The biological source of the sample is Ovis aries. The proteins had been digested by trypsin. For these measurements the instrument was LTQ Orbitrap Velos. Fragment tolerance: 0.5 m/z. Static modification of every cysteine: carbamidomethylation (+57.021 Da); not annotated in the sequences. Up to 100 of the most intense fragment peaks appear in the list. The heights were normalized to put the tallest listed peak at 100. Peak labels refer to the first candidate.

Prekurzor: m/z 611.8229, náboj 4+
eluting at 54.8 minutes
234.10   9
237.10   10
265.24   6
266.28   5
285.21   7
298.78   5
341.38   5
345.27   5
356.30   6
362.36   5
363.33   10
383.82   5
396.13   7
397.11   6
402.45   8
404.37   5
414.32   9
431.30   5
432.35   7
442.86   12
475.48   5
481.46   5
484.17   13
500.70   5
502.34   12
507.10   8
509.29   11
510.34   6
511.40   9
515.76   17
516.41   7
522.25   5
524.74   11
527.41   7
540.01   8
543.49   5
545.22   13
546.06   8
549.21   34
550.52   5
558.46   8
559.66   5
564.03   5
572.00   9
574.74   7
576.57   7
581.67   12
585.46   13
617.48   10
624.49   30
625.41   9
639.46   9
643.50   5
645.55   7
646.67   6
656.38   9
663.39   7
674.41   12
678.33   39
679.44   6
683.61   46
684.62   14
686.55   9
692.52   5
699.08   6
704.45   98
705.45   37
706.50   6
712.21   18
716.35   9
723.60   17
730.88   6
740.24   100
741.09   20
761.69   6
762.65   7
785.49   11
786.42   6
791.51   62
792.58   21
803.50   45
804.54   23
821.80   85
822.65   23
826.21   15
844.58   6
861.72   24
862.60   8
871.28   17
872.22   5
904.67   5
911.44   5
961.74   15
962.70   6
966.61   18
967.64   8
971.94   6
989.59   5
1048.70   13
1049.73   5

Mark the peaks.
740.24 b(14)^2 | 704.45 y(6) | 821.80 b(15)^2 | 683.61 b(13)^2 | 803.50 y(7) | 705.45 y(6) M+1 | 624.49 b(6) | 861.72 y(15)^2 | 804.54 y(7) M+1 | 966.61 y(8) | 871.28 b(16)^2 | 723.60 b(7) | 826.21 y(14)^2 | 502.34 y(4) | 674.41 b(13)-H2O^2 | 785.49 y(7)-H2O | 617.48 y(5) | 414.32 y(3)-NH3 | 511.40 b(5) | 625.41 b(6) M+1 | 431.30 y(3)

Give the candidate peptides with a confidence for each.
SRLPGIVAEGRNDLYVSDAFHK
Assignment confidence: 0.99

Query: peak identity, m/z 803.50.
m/z 803.50 represents y(7), namely the last 7 residues (VSDAFHK), charge 1+.

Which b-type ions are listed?
b5, b6, b7, b13, b14, b15 and b16.